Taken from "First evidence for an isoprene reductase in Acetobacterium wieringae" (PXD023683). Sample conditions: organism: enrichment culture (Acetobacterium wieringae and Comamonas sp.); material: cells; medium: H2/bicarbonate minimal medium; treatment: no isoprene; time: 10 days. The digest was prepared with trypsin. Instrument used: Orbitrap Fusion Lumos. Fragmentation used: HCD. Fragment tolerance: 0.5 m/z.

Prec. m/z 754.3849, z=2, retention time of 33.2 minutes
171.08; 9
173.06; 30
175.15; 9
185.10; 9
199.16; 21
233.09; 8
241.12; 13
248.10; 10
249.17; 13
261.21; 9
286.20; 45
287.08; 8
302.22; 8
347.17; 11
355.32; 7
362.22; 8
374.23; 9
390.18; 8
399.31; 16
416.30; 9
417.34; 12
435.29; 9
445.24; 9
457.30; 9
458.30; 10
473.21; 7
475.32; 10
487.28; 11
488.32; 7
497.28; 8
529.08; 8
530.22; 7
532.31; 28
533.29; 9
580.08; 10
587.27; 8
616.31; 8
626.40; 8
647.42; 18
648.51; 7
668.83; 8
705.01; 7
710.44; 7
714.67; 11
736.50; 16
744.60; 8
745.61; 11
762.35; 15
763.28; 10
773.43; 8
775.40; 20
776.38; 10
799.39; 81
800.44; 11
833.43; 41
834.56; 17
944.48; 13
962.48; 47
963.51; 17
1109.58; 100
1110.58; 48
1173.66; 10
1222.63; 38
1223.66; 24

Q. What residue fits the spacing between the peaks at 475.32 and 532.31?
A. The two peaks differ by 56.99; this matches glycine (G), residue mass 57.02.

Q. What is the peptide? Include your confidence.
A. TAIIFEADDGQVTK, 0.99

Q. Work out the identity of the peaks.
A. 248.10 y2 +TK, 347.17 y3 +V, 475.32 y4 +Q, 532.31 y5 +G, 762.35 y7 +DD, 833.43 y8 +A, 417.34 y8^2+, 962.48 y9 +E, 1109.58 y10 +F, 1222.63 y11 +I, 668.83 y12^2+ +I, 173.06 b2 +TA, 286.20 b3 +I, 399.31 b4 +I, 457.30 y4-H2O, 458.30 y4-NH3, 944.48 y9-H2O, 647.42 y6 or a6, 745.61 p-H2O^2+, 533.29 y5 M+1, 834.56 y8 M+1, 963.51 y9 M+1, 1110.58 y10 M+1, 1223.66 y11 M+1

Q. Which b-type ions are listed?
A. b2, b3 and b4.

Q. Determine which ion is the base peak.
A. m/z 1109.58 is labelled y10, which refers to the last 10 residues (FEADDGQVTK), charge 1+.

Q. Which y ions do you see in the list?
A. y2, y3, y4, y5, y7, y8, y9, y10, y11 and y12.

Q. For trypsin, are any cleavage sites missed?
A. Missed sites: 0.